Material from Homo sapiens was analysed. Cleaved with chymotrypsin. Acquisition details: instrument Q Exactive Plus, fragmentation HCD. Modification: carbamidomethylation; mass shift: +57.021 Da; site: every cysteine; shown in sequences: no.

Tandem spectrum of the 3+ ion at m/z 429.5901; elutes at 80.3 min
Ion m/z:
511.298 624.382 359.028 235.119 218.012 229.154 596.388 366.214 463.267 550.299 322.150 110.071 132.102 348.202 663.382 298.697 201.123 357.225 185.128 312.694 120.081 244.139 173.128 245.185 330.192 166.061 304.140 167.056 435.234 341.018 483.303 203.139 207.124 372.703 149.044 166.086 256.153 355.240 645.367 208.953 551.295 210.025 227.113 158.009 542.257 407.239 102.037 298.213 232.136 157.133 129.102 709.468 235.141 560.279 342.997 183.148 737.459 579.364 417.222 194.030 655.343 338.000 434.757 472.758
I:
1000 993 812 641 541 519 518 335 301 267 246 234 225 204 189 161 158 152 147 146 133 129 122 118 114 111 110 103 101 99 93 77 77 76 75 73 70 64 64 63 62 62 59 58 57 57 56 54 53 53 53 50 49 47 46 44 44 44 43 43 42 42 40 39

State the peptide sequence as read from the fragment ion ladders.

The precursor at m/z 429.5901, charge 3+, has a neutral mass of 1285.748 Da.

y-ion ladder, read starting at the C-terminus, from H2O plus a proton (19.018):
y1 132.102: +113.084 = L/I
y2 229.154: +97.052 = P
y3 366.214: +137.060 = H
y4 463.267: +97.053 = P
y5 550.299: +87.032 = S
y6 663.382: +113.083 = L/I
Delta mass, final y ion to intact peptide (MH+): 623.37 = an unassigned stretch

The b-ion series, read from the N-terminus, with a start of 1.007 (one proton):
b2 244.139: +243.132 = a gap, perhaps D + K, or R + S
b3 357.225: +113.086 = L/I
b5 511.298: +154.073 = a gap, perhaps G + P
b6 624.382: +113.084 = L/I
b7 737.459: +113.077 = L/I

Sequence with mass gaps: (243.132 Da)L(154.073 Da)LLSPHPL. Read L as L or I.

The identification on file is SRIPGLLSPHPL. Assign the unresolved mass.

The gap of 243.132 is SR, calculated 243.133.
The gap of 154.073 is PG, calculated 154.074.
Total: 1285.751 Da calculated, 1285.748 Da from the precursor.

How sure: 99%
Peak annotations: {"132.102": "y1+", "229.154": "y2+", "366.214": "y3+", "463.267": "y4+", "232.136": "y4++", "550.299": "y5+", "663.382": "y6+", "244.139": "b2+", "357.225": "b3+", "511.298": "b5+", "256.153": "b5++", "624.382": "b6+", "312.694": "b6++", "737.459": "b7+", "348.202": "y3-H2O+", "645.367": "y6-H2O+", "227.113": "b2-NH3+", "483.303": "a5+", "596.388": "a6+", "709.468": "a7+", "173.128": "int. LS-CO", "201.123": "int. LS", "207.124": "int. PH-CO", "235.119": "int. PH", "304.140": "int. SPH-H2O", "322.150": "int. SPH", "435.234": "int. LSPH", "110.071": "immonium H"}